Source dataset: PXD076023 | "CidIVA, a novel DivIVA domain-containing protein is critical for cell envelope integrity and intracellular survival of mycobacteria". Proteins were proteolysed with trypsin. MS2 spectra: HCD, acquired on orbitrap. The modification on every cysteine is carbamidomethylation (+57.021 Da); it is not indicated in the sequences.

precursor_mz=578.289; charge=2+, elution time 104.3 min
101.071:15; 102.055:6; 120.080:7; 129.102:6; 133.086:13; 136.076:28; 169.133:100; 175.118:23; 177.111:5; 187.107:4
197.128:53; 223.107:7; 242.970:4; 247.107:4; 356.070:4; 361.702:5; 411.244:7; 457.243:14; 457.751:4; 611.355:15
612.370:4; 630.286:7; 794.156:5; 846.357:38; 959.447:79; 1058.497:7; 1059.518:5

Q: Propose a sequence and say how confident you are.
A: PVLSEEYYR (confident, 99%)

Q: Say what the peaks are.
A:
ion	m/z
imm. E	102.06
imm. Y	136.08
a2	169.13
y1	175.12
b2	197.13
y4	630.29
y6	846.36
y7	959.45
y8	1058.50

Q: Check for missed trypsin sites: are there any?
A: Zero missed sites.

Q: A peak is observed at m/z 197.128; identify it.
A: The signal at m/z 197.128 is annotated b2: the first 2 residues (PV), charge 1+.

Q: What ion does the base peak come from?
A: m/z 169.133: a2, the first 2 residues (PV), charge 1+, minus CO.